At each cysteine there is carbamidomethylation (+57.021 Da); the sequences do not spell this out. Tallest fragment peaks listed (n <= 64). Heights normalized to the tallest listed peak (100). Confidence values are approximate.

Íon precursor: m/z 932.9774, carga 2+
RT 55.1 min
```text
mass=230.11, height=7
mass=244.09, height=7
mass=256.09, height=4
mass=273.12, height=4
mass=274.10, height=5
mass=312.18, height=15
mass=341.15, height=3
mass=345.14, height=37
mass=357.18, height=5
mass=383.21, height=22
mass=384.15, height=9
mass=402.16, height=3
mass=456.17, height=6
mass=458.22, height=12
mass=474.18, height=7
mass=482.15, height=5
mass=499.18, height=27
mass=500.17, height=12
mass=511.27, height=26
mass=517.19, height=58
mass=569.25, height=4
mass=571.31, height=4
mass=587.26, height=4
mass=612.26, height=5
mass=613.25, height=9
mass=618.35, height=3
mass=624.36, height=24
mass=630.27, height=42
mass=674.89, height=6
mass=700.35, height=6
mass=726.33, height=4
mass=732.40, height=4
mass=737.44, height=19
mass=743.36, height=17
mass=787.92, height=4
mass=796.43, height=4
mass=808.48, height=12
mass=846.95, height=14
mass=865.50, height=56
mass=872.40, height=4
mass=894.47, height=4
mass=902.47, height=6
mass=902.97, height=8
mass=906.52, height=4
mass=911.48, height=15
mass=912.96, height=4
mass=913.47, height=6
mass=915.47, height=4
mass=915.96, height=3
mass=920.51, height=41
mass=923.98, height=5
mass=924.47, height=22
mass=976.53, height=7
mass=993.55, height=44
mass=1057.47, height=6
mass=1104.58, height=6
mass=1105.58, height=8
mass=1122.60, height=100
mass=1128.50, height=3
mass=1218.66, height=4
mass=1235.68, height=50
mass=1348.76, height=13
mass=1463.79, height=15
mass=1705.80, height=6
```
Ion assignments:
312.18: y2 +HR
383.21: y3 +A
511.27: y4 +Q
624.36: y5 +L
737.44: y6 +L
808.48: y7 +A
865.50: y8 +G
993.55: y9 +Q
1122.60: y10 +E
1235.68: y11 +I
618.35: y11(2+)
1348.76: y12 +L
674.89: y12(2+)
1463.79: y13 +D
732.40: y13(2+)
796.43: y14(2+) +Q
846.95: y15(2+) +T
274.10: b2 +(+43.01)-ET
402.16: b3 +Q
517.19: b4 +D
630.27: b5 +L
743.36: b6 +I
872.40: b7 +E
1057.47: b9 +QG
976.53: y9-NH3
1104.58: y10-H2O
1105.58: y10-NH3
1218.66: y11-NH3
787.92: y14-NH3(2+)
256.09: b2-H2O
384.15: b3-H2O
499.18: b4-H2O
500.17: b4-NH3
612.26: b5-H2O
613.25: b5-NH3
726.33: b6-NH3
923.98: prec-H2O(2+)
924.47: prec-NH3(2+)
230.11: int TQ
244.09: int QD
345.14: int TQD
357.18: int QDL
458.22: int TQDL
Top hit: (+43.01)-ETQDLIEQGALLQAHR [0.99]
Modified residues: carbamylation on the N-terminus; Molecular formula: C78H129N25O28; Theoretical neutral mass: 1863.9439 Da; Cleavages seen: 14 of 15; Protein match: Exocyst complex component 3 (EXOC3, O60645); Protein's organism: Homo sapiens; Measured neutral mass: 1863.940 Da

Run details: Origin (species): Homo sapiens. Sample details: strain: BT-474; material: cultured breast cancer cells; extract: full proteome, hydrophilic strong anion exchange fractionation; fraction: 12. The peptides come from proteins digested with trypsin. Fragmentation technique: HCD.